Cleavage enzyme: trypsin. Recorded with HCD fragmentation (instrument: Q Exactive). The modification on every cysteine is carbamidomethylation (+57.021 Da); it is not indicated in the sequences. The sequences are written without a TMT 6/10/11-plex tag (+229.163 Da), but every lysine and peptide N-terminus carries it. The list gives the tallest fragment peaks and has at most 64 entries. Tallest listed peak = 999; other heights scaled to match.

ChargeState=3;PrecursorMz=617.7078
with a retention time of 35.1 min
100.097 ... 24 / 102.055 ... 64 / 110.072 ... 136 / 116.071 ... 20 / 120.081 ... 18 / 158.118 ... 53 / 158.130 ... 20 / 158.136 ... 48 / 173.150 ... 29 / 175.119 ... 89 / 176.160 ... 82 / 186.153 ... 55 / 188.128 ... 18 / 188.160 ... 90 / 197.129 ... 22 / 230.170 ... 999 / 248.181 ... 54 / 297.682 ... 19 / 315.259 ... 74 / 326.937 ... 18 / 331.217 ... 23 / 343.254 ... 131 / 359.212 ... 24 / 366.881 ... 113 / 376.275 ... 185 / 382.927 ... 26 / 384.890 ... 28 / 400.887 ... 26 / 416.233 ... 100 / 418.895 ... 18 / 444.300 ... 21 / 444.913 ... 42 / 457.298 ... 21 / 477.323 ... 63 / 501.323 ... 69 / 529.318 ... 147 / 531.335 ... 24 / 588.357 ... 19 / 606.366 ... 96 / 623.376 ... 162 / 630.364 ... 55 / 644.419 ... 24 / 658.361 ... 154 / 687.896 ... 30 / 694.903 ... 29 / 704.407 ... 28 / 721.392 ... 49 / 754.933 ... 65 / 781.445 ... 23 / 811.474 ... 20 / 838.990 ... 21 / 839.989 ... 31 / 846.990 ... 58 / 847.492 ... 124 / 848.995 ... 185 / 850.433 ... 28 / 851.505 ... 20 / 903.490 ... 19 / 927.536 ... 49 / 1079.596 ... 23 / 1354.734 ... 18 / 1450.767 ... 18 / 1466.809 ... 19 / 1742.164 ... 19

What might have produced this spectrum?
1. ITSLKEN[Deamidated]ETK [99%]

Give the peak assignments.
230.170 whole tag, 376.275 y1, 623.376 b7(2+), 343.254 b1, 606.366 y3, 315.259 a1, 754.933 y9(2+), 102.055 imm(E), 477.323 y2, 721.392 y4, 687.896 b8(2+), 704.407 y8(2+), 850.433 y5, 644.419 b4, 531.335 b3, 444.300 b2, 588.357 y3-H2O

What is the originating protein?
Cardiomyopathy-associated protein 5 (Cmya5, E9QLJ0), residues 2628 to 2637.

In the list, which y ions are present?
y1, y2, y3, y4, y5, y8 and y9.

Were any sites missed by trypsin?
The peptide has 1, after K5.

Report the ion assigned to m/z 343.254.
The identity of the m/z 343.254 peak is b1: the first residue (I), charge 1+.